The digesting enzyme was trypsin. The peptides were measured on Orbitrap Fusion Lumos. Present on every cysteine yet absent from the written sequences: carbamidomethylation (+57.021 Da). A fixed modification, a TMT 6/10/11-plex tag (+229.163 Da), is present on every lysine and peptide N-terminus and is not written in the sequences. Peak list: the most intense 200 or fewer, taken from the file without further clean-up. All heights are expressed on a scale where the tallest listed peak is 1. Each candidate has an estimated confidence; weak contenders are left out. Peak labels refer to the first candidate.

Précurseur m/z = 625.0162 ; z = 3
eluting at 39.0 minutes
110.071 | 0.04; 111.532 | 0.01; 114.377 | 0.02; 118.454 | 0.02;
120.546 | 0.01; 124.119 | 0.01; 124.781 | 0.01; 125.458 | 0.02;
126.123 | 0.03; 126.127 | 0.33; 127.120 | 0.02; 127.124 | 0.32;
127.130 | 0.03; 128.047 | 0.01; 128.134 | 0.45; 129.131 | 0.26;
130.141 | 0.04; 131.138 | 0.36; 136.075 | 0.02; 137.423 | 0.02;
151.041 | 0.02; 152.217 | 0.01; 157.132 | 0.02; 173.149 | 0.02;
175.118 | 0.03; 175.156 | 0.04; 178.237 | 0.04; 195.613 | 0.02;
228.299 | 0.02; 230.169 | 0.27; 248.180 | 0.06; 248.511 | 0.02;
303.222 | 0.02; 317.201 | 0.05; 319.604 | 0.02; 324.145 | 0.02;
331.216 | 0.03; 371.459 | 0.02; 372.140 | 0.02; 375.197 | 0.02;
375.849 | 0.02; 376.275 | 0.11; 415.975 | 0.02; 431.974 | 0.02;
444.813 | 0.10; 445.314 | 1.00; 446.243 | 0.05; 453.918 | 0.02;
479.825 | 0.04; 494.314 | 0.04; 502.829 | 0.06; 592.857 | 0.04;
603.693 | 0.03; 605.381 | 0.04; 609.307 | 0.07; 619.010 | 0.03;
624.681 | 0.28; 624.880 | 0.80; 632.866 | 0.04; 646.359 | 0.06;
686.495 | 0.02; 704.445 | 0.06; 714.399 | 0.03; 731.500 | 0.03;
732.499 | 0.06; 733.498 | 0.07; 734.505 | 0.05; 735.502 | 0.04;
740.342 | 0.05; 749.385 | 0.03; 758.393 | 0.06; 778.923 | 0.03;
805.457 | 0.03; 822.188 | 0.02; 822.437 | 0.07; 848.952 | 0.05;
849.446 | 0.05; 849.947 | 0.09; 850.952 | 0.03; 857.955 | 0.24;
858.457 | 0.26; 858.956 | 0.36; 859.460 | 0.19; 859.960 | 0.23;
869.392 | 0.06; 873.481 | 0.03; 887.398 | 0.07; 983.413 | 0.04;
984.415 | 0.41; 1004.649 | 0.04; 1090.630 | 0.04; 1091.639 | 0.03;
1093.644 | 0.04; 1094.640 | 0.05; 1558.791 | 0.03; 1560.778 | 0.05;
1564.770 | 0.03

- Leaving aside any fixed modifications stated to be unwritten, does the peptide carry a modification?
  Yes. Modification(s): deamidation on N6.

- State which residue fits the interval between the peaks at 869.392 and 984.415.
  The spacing comes out at 115.023. That corresponds to asparagine (N) with deamidation, residue mass 115.027.

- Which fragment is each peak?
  {"376.28": "y1 +K", "445.31": "y4(2+) +GVK", "1004.65": "y5 +N[+0.9840]", "502.83": "y5(2+)", "632.87": "y7(2+) +ME", "714.40": "y8(2+) +Y", "778.92": "y9(2+) +E", "317.20": "b1 +S", "446.24": "b2 +E", "609.31": "b3 +Y", "740.34": "b4 +M", "869.39": "b5 +E", "984.42": "b6 +N[+0.9840]", "749.39": "b9(2+) +GVK", "494.31": "y5-17(2+)", "619.01": "precursor-18(3+)", "136.08": "Y immonium", "230.17": "whole tag", "126.12": "tag reporter", "126.13": "tag reporter", "127.12": "tag reporter", "127.12": "tag reporter", "127.13": "tag reporter", "128.13": "tag reporter", "129.13": "tag reporter", "130.14": "tag reporter", "131.14": "tag reporter"}

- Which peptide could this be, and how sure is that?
  SEYMEN[+0.9840]GVKK
P(correct): 99%

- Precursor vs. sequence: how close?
  The deviation from the calculated m/z of 625.0163 is -0.2 ppm.

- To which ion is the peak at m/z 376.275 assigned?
  m/z 376.275 represents y1, namely the last residue (K), charge 1+.

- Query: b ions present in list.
  b1, b2, b3, b4, b5, b6 and b9.

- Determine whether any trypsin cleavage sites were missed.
  Missed after K9; count 1.